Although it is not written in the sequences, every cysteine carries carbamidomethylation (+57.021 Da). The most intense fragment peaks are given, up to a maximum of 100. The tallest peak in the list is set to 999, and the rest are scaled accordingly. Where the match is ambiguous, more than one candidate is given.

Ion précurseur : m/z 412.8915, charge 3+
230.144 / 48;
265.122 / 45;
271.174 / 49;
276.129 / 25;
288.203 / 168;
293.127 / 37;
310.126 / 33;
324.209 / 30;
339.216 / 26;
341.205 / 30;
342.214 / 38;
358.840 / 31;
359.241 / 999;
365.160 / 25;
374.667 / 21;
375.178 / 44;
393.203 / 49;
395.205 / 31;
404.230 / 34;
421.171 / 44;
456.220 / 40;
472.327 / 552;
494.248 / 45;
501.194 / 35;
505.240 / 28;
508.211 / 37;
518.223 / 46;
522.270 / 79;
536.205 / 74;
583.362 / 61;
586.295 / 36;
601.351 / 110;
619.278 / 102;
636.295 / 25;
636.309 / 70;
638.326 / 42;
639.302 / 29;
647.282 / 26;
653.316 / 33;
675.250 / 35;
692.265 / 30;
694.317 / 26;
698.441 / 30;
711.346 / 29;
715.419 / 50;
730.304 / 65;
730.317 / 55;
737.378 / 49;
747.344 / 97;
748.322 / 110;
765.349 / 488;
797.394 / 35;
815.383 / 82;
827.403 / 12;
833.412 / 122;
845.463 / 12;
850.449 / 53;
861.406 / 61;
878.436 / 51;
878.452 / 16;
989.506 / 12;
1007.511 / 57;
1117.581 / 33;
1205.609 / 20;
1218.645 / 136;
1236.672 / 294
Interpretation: TKYENELALR
Confidence: 99%
Lower-ranked matches: -
Modifications: none; Cleavages seen: 6 of 9; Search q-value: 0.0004; Observed mass: 1235.653 Da; Order not fixed by the main ion series: T1-K2, Y3-E4, L9-R10
Labelled peaks: y3 = 359.241, y4 = 472.327, b6 = 765.349, y2 = 288.203, b6-NH3 = 748.322, b5-NH3 = 619.278, b6-H2O = 747.344, YENE internal = 536.205, y5-H2O = 583.362, b7-NH3 = 861.406, y8 = 1007.511, b7 = 878.436, y6 = 715.419, y2-NH3 = 271.174, y3-NH3 = 342.214, y9-H2O = 1117.581, b5 = 636.295, b6-NH3 2+ = 374.667, y8-H2O = 989.506

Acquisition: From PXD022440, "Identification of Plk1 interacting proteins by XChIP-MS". Taxonomy: Xenopus laevis. Conditions of this sample: material: chromatin immunoprecipitate from sperm nuclei replicated in egg extract; extract: formaldehyde cross-linked chromatin immunoprecipitation, in-gel tryptic digest. Digestion: trypsin. MS instrument: TripleTOF 4600.